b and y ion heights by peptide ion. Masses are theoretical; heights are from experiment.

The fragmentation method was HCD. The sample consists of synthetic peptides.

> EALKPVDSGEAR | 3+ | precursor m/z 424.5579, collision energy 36
	175.119=41.99% (y1)
	201.087=7.00% (b2)
	246.156=100.00% (y2)
	260.130=1.00% (y5^2)
	375.199=24.00% (y3)
	377.211=1.00% (b7^2)
	415.704=4.00% (y8^2)
	432.220=60.99% (y4)
	442.266=1.00% (b4)
	479.751=2.00% (y9^2)
	519.252=83.01% (y5)
	634.279=45.00% (y6)
	733.348=11.00% (y7)
	830.400=29.00% (y8)

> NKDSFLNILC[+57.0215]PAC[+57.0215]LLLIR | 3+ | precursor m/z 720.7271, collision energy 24
	175.119=9.09% (y1)
	288.203=4.54% (y2)
	401.287=9.09% (y3)
	410.203=9.09% (b7^2)
	466.745=18.18% (b8^2)
	478.292=45.46% (y8^2)
	514.371=4.54% (y4)
	523.287=9.09% (b9^2)
	558.307=31.81% (y9^2)
	603.303=9.09% (b10^2)
	627.455=4.54% (y5)
	705.357=9.09% (b6)
	787.486=13.64% (y6)
	819.400=27.27% (b7)
	858.523=4.54% (y7)
	932.484=27.27% (b8)
	955.576=100.00% (y8)
	1045.568=13.64% (b9)
	1115.606=36.35% (y9)
	1205.598=9.09% (b10)
	1228.690=9.09% (y10)

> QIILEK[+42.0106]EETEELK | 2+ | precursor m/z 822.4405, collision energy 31
	147.113=18.01% (y1)
	242.150=75.00% (b2)
	260.197=18.99% (y2)
	355.234=35.01% (b3)
	389.239=12.00% (y3)
	518.282=15.00% (y4)
	524.264=5.00% (y8^2)
	588.785=3.00% (y9^2)
	619.330=29.00% (y5)
	645.327=12.00% (y10^2)
	748.372=33.01% (y6)
	877.415=48.00% (y7)
	1047.521=81.01% (y8)
	1176.563=81.98% (y9)
	1289.647=100.00% (y10)
	1402.731=72.02% (y11)

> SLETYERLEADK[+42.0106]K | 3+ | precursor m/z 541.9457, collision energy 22
	201.123=16.00% (b2)
	317.218=3.00% (y2)
	330.166=3.00% (b3)
	431.214=1.00% (b4)
	451.259=2.00% (y7^2)
	503.282=2.00% (y4)
	515.780=4.00% (y8^2)
	597.312=9.00% (y9^2)
	647.836=31.01% (y10^2)
	712.357=100.00% (y11^2)
	768.899=1.00% (y12^2)

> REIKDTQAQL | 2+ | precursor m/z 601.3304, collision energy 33
	132.102=11.11% (y1)
	260.160=43.07% (y2)
	286.151=20.84% (b2)
	321.682=11.11% (b5^2)
	331.198=15.28% (y3)
	372.206=11.11% (b6^2)
	399.235=100.00% (b3)
	436.235=29.17% (b7^2)
	459.256=2.78% (y4)
	471.754=79.15% (b8^2)
	527.330=25.00% (b4)
	535.783=88.87% (b9^2)
	560.304=2.78% (y5)
	642.357=80.57% (b5)
	743.405=26.39% (b6)
	803.426=5.55% (y7)
	871.463=79.15% (b7)
	942.500=86.13% (b8)
	1070.559=6.95% (b9)